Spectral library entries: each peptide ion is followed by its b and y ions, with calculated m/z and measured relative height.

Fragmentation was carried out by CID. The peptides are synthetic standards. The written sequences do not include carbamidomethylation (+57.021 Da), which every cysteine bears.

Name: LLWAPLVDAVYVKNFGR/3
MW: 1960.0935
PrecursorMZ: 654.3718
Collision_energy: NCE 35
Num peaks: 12
227.175 40 b2
379.209 10 y3
413.255 20 b3
442.243 10 y7^2
484.292 50 b4
493.252 10 y4
621.347 30 y5
720.415 10 y6
739.412 340 y13^2
774.930 100 y14^2
867.970 999 y15^2
883.478 20 y7

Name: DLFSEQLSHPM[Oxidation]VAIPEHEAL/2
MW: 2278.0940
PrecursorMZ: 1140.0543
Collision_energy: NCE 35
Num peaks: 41
463.219 40 b4
469.241 110 y4
563.284 40 y10^2
577.777 10 b10^2
592.261 10 b5
598.283 10 y5
611.810 10 y11^2
651.295 10 b11^2
680.340 20 y12^2
695.336 619 y6
700.829 10 b12^2
720.320 40 b6
736.348 10 b13^2
780.398 30 y14^2
792.890 20 b14^2
808.420 140 y7
833.404 70 b7
841.416 20 b15^2
844.427 20 y15^2
879.457 80 y8
905.938 30 b16^2
920.436 150 b8
952.465 80 y17^2
974.467 150 b17^2
978.525 40 y9
1025.999 330 y18^2
1038.988 579 b18^2
1057.495 240 b9
1074.507 549 b19^2
1082.541 400 y19^2
1125.561 30 y10
1222.614 320 y11
1301.583 30 b11
1359.673 130 y12
1400.651 100 b12
1446.705 110 y13
1471.689 160 b13
1559.789 40 y14
1584.773 999 b14
1810.868 80 b16
1816.890 50 y16

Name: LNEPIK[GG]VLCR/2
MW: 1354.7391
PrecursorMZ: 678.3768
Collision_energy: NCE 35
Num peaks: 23
228.134 100 b2
335.150 210 y2
357.177 230 b3
395.224 40 y5^2
448.234 360 y3
451.766 30 y6^2
454.230 20 b4
454.764 40 b7^2
500.292 869 y7^2
511.306 30 b8^2
547.302 470 y4
564.813 270 y8^2
567.314 80 b5
591.321 10 b9^2
621.835 779 y9^2
789.440 260 y5
809.452 120 b6
902.524 60 y6
908.520 150 b7
999.577 999 y7
1021.604 130 b8
1128.619 130 y8
1181.635 70 b9

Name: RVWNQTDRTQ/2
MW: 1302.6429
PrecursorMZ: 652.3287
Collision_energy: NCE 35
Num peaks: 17
248.124 49 y2
256.177 33 b2
404.225 852 y3
442.256 65 b3
519.252 33 y4
528.770 410 b8^2
556.299 164 b4
579.294 229 b9^2
620.300 98 y5
684.358 98 b5
748.358 33 y6
785.405 82 b6
862.401 65 y7
900.432 999 b7
1048.481 131 y8
1147.549 65 y9
1157.581 16 b9

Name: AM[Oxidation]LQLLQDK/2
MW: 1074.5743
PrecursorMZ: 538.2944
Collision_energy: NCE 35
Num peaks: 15
219.080 240 b2
262.140 180 y2
332.164 160 b3
372.716 70 y6^2
390.198 290 y3
429.258 20 y7^2
460.222 130 b4
503.282 430 y4
573.307 190 b5
616.366 350 y5
686.391 320 b6
744.425 410 y6
814.449 210 b7
857.509 999 y7
929.476 80 b8

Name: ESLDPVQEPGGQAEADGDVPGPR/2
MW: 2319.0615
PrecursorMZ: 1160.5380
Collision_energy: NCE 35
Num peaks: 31
426.246 140 y4
525.314 120 y5
640.341 10 y6
641.314 30 b6
697.363 100 y7
711.834 30 y15^2
769.373 60 b7
812.390 50 y8
840.385 40 y17^2
883.427 80 y9
898.415 270 b8
938.445 569 y19^2
1012.469 60 y10
1052.490 40 b10
1083.506 100 y11
1109.511 10 b11
1211.565 30 y12
1237.570 40 b12
1268.587 40 y13
1308.607 20 b13
1325.608 40 y14
1422.661 999 y15
1437.649 30 b14
1508.686 20 b15
1551.703 190 y16
1623.713 40 b16
1679.762 90 y17
1680.735 40 b17
1795.762 30 b18
1875.883 20 y19
1894.830 70 b19

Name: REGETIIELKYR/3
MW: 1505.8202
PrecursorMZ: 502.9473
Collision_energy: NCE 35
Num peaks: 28
175.119 70 y1
233.642 20 y3^2
286.151 30 b2
287.135 20 b5^2
290.184 160 y4^2
338.182 280 y2
343.172 40 b3
354.706 30 y5^2
400.219 40 b7^2
411.248 370 y6^2
464.740 60 b8^2
466.277 400 y3
467.790 110 y7^2
472.215 120 b4
518.313 60 y8^2
521.282 10 b9^2
573.263 320 b5
579.361 420 y4
585.330 20 b10^2
611.346 20 y10^2
666.862 90 b11^2
675.867 999 y11^2
686.347 659 b6
708.404 599 y5
799.431 150 b7
821.488 250 y6
928.473 160 b8
1041.557 50 b9

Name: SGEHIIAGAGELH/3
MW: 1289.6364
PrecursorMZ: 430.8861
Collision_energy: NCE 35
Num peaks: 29
156.077 30 y1
199.605 20 y3^2
228.116 50 y4^2
263.635 140 y5^2
269.161 70 y2
292.145 220 y6^2
319.169 130 b6^2
327.664 330 y7^2
354.687 260 b7^2
383.198 110 b8^2
384.206 50 y8^2
398.203 60 y3
411.162 20 b4
418.717 430 b9^2
447.227 40 b10^2
455.225 999 y4
511.749 40 b11^2
524.246 60 b5
526.262 190 y5
568.291 20 b12^2
573.799 50 y11^2
583.283 460 y6
602.309 30 y12^2
637.330 240 b6
654.321 260 y7
708.367 260 b7
765.389 110 b8
767.405 10 y8
836.426 20 b9

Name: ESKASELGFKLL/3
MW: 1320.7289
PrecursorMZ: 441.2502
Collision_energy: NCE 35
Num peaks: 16
132.102 20 y1
245.186 20 y2
260.678 50 y4^2
289.189 280 y5^2
345.731 340 y6^2
373.281 140 y3
401.701 60 b8^2
410.252 20 y7^2
520.349 230 y4
539.282 10 b10^2
553.334 10 y10^2
577.371 999 y5
595.824 120 b11^2
596.850 20 y11^2
632.289 40 b6
690.455 60 y6